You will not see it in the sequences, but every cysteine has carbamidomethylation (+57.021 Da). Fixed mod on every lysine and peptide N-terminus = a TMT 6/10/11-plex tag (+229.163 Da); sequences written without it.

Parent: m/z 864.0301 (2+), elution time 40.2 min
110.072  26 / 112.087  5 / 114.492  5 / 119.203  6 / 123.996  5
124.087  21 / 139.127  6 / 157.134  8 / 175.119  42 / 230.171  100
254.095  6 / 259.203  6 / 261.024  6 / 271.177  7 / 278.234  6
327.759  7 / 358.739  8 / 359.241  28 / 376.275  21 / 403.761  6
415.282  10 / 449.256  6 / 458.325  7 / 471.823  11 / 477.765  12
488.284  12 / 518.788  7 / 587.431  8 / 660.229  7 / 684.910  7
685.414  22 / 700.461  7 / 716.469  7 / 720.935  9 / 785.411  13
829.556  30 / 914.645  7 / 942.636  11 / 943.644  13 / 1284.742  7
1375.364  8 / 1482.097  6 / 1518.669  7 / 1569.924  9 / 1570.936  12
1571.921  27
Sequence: KELIPAEEALR, high
PTMs: only the fixed ones; Chemical formula: C72[13C]8H137N17[15N]2O22; Precursor mass error: +3.6 ppm; Share of listed intensity explained: 45%; Bond coverage: 7 of 10; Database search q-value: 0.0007; Protein match: Plectin (Plec, Q9QXS1); Position in protein: 3932-3942; Order taken from the database: P5-E7, A9-L10
Matched peaks: 112.087 = immonium R-NH3, 175.119 = y1, 230.171 = whole tag, 271.177 = y2-NH3, 359.241 = y3, 488.284 = y4, 587.431 = b1, 684.910 = b8²⁺, 716.469 = b2, 785.411 = y7, 829.556 = b3, 914.645 = a4, 942.636 = b4

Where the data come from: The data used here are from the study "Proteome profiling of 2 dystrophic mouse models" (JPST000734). This sample is of Mus musculus origin. Experimental condition: strain: C57BL/6 background; material: tibialis anterior muscle; health: mixed: healthy and Duchenne muscular dystrophy models; time: 80 weeks of age; multiplexed genotypes: wild type, mdx, mdx52 (3 mice each); fraction: IEF fraction 67. The proteins were cleaved with trypsin. Peptides were fragmented with HCD and the spectra were recorded on Q Exactive.